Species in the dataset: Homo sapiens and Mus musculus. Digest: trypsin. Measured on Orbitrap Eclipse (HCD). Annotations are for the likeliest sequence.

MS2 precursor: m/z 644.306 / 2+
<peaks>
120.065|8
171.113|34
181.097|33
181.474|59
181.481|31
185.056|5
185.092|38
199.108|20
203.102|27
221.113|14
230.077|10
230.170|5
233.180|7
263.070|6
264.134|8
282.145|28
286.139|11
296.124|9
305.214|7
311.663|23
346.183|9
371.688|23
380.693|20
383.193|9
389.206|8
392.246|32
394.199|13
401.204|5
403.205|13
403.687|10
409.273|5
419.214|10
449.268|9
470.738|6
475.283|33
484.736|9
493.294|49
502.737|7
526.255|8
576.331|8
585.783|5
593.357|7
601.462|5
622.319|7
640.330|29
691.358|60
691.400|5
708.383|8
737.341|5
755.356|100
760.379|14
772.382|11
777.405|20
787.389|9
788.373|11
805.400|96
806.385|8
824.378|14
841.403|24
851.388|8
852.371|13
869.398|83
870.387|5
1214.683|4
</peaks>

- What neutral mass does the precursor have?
  Taking the proton mass 1.00728 off the m/z and then multiplying by 2 gives 1286.597 Da.

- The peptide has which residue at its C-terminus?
  Threonine, T.

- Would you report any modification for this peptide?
  The answer is yes: a TMTpro tag on the N-terminus and oxidation on M3.

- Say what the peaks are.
  120.065 -> y1 +T, 221.113 -> y2 +T, 419.214 -> y4 +PT, 392.246 -> b1 +(tmtpro)-S, 493.294 -> b2 +T, 640.330 -> b3 +M(ox), 755.356 -> b4 +D, 869.398 -> b5 +N, 203.102 -> y2-H2O, 401.204 -> y4-H2O, 475.283 -> b2-H2O, 576.331 -> b3-CH4SO, 622.319 -> b3-H2O, 691.358 -> b4-CH4SO, 737.341 -> b4-H2O, 805.400 -> b5-CH4SO, 851.388 -> b5-H2O, 852.371 -> b5-NH3, 841.403 -> a5, 305.214 -> cleaved tag

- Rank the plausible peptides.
  (tmtpro)-STM(ox)DNPTTT - almost certain, 99%

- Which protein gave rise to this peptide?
  Dynein light chain roadblock-type 1 (DYNLRB1, Q9NP97, Homo sapiens), residues 32 to 40 (shared; other genes: 1).

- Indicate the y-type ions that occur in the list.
  y1, y2 and y4.

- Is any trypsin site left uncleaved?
  No.

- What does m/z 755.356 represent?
  The signal at m/z 755.356 is annotated b4: the first 4 residues (STMD), charge 1+.